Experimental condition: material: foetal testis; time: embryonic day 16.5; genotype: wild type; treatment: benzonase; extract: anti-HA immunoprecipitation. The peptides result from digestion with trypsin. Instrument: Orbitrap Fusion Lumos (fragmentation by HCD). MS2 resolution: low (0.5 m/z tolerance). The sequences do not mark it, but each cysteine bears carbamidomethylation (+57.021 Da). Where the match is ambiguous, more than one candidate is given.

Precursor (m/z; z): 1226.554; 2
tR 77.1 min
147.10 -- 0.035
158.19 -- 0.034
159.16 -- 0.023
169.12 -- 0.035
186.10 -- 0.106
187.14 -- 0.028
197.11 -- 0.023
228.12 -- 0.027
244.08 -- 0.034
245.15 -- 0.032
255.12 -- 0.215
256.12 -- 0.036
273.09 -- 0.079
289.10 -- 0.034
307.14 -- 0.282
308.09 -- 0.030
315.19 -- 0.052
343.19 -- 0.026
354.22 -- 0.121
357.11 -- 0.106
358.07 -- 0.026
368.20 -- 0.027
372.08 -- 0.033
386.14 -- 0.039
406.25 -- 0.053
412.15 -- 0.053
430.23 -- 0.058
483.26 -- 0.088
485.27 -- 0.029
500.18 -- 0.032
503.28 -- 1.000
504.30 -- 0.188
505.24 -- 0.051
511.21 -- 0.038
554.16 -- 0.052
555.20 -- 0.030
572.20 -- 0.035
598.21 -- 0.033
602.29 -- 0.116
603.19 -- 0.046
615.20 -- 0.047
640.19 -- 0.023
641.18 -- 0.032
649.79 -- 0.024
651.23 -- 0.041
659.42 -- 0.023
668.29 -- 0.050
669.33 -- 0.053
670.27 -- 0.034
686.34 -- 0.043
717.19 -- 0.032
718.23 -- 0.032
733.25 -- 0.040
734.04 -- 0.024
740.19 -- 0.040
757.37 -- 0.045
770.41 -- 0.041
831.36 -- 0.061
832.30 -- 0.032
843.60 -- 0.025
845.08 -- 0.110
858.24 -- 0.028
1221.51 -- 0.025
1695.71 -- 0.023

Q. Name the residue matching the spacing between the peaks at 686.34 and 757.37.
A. It works out to 71.03, which fits alanine (A) (residue mass 71.04).

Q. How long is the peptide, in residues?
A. It has 23 residues.

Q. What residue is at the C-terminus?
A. K = lysine.

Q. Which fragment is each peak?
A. 147.10 -> y1 +K | 307.14 -> y2 +C | 406.25 -> y3 +V | 503.28 -> y4 +P | 602.29 -> y5 +V | 831.36 -> y7 +ND | 1221.51 -> y10 +FNE | 1695.71 -> y15 | 186.10 -> b2 +NA | 273.09 -> b3 +S | 372.08 -> b4 +V | 500.18 -> b5 +Q | 615.20 -> b6 +D | 686.34 -> b7 +A | 757.37 -> b8 +A | 289.10 -> y2-H2O | 485.27 -> y4-H2O | 169.12 -> b2-NH3 | 255.12 -> b3-H2O | 354.22 -> b4-H2O | 483.26 -> b5-NH3 | 598.21 -> b6-NH3 | 668.29 -> b7-H2O | 669.33 -> b7-NH3 | 740.19 -> b8-NH3 | 158.19 -> a2 | 504.30 -> y4 isotope | 603.19 -> y5 isotope | 832.30 -> y7 isotope

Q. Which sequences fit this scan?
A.
  NASVQDAATNSTAFNENDVPVCK (confidence 0.99)

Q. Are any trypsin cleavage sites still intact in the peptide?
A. Missed sites: 0.

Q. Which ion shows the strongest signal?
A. Assignment for m/z 503.28: y4, i.e. the last 4 residues (PVCK), charge 1+.

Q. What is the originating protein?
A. Band 4.1-like protein 5 (Epb41l5, Q8BGS1), residues 587 to 609.